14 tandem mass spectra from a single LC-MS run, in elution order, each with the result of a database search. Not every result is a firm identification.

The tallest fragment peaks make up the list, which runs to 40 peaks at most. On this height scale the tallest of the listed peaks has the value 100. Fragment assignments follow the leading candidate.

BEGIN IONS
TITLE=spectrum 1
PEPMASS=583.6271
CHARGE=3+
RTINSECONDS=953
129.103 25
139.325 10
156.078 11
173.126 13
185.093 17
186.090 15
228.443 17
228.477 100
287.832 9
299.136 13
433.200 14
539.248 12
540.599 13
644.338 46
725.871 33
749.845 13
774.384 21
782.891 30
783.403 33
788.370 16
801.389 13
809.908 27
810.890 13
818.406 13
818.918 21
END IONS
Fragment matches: 644.338: y11(2+), 725.871: y12(2+), 782.891: y13(2+), 809.908: y14-NH3(2+), 129.103: y1-H2O, 774.384: y13-NH3(2+), 185.093: b2, 299.136: b3, 818.406: y14(2+)
Proposed peptide: (ac)-AANYSSTSTRREHVK (85%)
Modifications: acetylation on the N-terminus; Calculated monoisotopic mass: 1747.8602 Da; Mass error: -0.4 ppm

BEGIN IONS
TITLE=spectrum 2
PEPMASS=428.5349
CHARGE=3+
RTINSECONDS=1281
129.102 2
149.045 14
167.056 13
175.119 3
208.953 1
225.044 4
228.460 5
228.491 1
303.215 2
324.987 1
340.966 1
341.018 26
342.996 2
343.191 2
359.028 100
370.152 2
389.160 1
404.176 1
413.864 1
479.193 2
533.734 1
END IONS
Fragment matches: none
Proposed peptide: no reliable match

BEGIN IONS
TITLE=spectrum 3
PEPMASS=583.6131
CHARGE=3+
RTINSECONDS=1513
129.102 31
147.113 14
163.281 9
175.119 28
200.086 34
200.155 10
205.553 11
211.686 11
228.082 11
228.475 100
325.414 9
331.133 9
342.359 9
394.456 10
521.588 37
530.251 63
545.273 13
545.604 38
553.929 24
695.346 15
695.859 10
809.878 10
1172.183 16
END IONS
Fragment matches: none
Proposed peptide: no reliable match

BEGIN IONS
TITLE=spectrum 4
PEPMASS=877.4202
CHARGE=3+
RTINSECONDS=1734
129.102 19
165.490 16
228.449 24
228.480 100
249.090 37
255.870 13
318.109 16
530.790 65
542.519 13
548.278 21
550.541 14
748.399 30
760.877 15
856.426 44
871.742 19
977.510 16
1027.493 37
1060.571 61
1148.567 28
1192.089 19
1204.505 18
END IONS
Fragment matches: 530.790: y10(2+), 1060.571: y10, 249.090: b2, 748.399: y7, 548.278: y5, 871.742: precursor-NH3(3+), 318.109: b3-H2O, 760.877: y14(2+)
Proposed peptide: M(ox)TSLETKTSDTETEPSKTVSTANR (60%)

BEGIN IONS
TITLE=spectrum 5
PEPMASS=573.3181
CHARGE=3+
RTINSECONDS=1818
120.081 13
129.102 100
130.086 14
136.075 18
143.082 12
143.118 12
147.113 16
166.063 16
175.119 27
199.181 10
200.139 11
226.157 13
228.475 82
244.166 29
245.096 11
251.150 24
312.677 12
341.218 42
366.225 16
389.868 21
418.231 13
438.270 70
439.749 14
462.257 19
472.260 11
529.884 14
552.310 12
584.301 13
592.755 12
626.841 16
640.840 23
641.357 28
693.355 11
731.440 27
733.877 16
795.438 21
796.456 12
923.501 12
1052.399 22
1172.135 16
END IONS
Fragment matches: 129.102: y1-H2O, 438.270: y4, 341.218: y3, 244.166: y2, 731.440: y7-CH4SO, 640.840: b11(2+), 795.438: y7, 462.257: b8(2+), 147.113: y1, 130.086: y1-NH3, 418.231: b7-NH3(2+), 584.301: b10(2+), 226.157: y2-H2O, 312.677: b5-NH3(2+), 923.501: b8
Proposed peptide: ERLKNPNAPM(ox)LPPPK (90%)
Modifications: oxidation on M10; Calculated monoisotopic mass: 1716.9345 Da; Mass error: -1.2 ppm

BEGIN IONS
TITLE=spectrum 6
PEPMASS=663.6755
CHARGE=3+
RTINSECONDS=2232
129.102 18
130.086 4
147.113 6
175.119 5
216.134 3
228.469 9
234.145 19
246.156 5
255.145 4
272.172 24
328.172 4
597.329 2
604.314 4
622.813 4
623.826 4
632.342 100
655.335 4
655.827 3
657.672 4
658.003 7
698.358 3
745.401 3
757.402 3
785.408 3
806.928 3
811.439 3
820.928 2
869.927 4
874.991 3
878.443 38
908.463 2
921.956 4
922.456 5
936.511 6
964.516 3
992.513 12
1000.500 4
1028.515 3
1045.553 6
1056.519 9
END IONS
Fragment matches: 878.443: b16(2+), 234.145: y2, 129.102: y1-H2O, 658.003: precursor-NH3(3+), 147.113: y1, 1045.553: b9, 922.456: b17(2+)+i, 657.672: precursor-H2O(3+), 869.927: b16-NH3(2+), 622.813: y12(2+), 921.956: b17(2+), 130.086: y1-NH3, 785.408: b14(2+), 745.401: b6, 216.134: y2-H2O, 820.928: b15(2+)
Proposed peptide: RLQFAESRGPQLEGADSK (90%)
Modifications: none; Calculated monoisotopic mass: 1988.0076 Da; Mass error: -1.4 ppm

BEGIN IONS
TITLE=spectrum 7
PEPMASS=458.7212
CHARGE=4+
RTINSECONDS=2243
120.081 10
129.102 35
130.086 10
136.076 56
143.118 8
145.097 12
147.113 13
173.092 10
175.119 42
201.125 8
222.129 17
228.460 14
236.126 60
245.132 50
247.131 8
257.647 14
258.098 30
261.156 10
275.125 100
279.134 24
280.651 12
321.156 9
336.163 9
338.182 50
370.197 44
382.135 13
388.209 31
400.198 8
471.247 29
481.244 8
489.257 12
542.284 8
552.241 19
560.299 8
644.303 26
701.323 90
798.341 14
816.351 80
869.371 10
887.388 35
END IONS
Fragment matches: 136.076: imm(Y), 129.102: y1-H2O, 552.241: b5, 147.113: y1, 261.156: y2, 130.086: y1-NH3, 143.118: a2
Proposed peptide: VAHEDPM(ox)YDIIRDNK (60%)

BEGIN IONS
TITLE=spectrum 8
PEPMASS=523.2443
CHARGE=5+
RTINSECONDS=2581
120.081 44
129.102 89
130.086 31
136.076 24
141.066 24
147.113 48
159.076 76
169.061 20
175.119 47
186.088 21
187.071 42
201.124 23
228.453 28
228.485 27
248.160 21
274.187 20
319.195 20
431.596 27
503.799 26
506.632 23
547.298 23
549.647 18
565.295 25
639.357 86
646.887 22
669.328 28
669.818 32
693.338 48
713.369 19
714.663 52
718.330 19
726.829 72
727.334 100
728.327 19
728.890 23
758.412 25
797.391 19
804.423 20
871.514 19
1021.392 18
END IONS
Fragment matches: 159.076: a2, 714.663: y17(3+), 175.119: y1, 120.081: imm(F), 187.071: b2, 669.328: y5, 274.187: y2, 169.061: b2-H2O, 797.391: y6
Proposed peptide: DAVGQPPRETDFM(ox)AFHQEHEVR (90%)
Modifications: oxidation on M13; Calculated monoisotopic mass: 2611.1874 Da; Mass error: -0.9 ppm

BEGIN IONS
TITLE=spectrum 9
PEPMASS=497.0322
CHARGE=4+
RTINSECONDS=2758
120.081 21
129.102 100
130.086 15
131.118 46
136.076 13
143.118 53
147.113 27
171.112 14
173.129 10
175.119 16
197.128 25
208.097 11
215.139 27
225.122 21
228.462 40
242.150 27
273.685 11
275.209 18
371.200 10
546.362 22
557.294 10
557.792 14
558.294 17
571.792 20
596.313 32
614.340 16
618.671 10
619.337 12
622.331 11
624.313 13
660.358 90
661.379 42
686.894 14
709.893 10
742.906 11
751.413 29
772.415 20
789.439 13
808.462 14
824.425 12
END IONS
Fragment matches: 129.102: y1-H2O, 661.379: y6, 751.413: y13(2+), 242.150: b2, 147.113: y1, 546.362: y5, 225.122: b2-NH3, 772.415: y7-NH3, 275.209: y2, 130.086: y1-NH3, 686.894: y12(2+), 789.439: y7, 273.685: y5(2+), 742.906: y13-NH3(2+)
Proposed peptide: LQELENRLSLQDGTLKK (99%)
Modifications: none; Calculated monoisotopic mass: 1984.0953 Da; Mass error: +2.2 ppm

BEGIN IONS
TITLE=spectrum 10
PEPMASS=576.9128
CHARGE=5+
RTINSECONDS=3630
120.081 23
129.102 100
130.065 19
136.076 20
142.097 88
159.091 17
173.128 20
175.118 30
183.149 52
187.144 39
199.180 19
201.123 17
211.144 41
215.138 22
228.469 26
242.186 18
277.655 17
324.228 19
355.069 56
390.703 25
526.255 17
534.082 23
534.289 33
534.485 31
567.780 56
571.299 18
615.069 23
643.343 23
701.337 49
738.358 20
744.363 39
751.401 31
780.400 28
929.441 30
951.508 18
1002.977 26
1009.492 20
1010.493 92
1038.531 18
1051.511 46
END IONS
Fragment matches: 701.337: y18(3+), 1051.511: y18(2+), 187.144: a2, 175.118: y1, 929.441: y16(2+), 780.400: y6, 1002.977: y17(2+), 390.703: y6(2+), 120.081: imm(F), 534.082: y23(5+), 215.138: b2, 136.076: imm(Y), 324.228: internal-PLI, 277.655: y4(2+)
Proposed peptide: LTPLILKPFGNSISRYNGEPEHIER (90%)
Modifications: none; Calculated monoisotopic mass: 2879.5294 Da; Mass error: -0.6 ppm

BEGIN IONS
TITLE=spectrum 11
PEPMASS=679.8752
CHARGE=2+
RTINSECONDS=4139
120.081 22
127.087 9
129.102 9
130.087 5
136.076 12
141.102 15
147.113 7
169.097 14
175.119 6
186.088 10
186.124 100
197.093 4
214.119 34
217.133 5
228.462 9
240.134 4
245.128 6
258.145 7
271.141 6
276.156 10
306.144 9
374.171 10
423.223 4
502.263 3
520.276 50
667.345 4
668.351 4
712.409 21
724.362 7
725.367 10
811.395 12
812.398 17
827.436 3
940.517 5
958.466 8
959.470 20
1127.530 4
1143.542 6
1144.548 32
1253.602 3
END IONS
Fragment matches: none
Proposed peptide: unknown
Several fragments fit a peptide of similar m/z: NVGQFSGFPFEK, 2+, precursor 678.83. Ions: 147.113: y1, 214.119: b2, 271.141: b3, 276.156: y2, 423.223: y3, 520.276: y4, 667.345: y5, 724.362: y6, 811.395: y7, 958.466: y8, 1143.542: y10

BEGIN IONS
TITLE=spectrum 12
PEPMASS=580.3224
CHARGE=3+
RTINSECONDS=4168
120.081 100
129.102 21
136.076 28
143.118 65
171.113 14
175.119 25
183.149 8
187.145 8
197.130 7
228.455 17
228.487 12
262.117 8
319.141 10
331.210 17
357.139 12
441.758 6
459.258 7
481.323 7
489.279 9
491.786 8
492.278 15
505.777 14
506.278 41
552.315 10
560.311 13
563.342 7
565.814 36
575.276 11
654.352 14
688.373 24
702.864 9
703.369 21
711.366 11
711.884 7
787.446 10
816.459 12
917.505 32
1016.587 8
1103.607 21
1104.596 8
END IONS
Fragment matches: 129.102: y1-H2O, 187.145: a2, 197.130: b2-H2O
Proposed peptide: ITELMQVLKDLNHGK (60%); alternatively PPEALMAALRQATAAAR with an M+1 precursor (5%)
Probably co-isolated: GIFNGFSVTLKEDGVR, 3+, precursor 580.31. Ions: 171.113: b2, 175.119: y1, 331.210: y3, 575.276: y5, 703.369: y6, 816.459: y7, 917.505: y8, 1103.607: y10

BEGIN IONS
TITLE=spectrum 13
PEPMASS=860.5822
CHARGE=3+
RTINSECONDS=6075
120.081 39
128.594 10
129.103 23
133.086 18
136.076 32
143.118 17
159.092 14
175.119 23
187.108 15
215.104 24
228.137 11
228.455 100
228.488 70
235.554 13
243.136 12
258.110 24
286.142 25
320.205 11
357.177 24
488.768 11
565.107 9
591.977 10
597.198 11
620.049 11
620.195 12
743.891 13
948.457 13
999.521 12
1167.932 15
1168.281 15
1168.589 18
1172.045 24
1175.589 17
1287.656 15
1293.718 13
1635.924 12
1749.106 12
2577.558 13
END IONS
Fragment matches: none
Proposed peptide: no peptide assigned

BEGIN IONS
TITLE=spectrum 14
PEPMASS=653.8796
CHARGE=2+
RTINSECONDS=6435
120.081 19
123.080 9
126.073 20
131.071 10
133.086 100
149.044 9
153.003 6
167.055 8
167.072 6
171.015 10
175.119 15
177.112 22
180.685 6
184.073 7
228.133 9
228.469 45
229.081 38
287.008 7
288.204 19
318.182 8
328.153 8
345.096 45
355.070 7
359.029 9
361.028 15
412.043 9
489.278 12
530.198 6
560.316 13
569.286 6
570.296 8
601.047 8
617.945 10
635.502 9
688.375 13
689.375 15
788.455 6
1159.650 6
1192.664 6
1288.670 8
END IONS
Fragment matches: none
Proposed peptide: no peptide assigned

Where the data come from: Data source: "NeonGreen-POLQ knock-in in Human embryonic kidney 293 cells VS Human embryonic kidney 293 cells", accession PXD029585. Sample from Homo sapiens. The sample: strain: HEK-293T; material: nuclear extract; extract: mNeonGreen-Trap immunoprecipitation. Enzymatic digestion was performed using trypsin. For these measurements the instrument was Orbitrap Exploris 480 and fragmentation was done by HCD.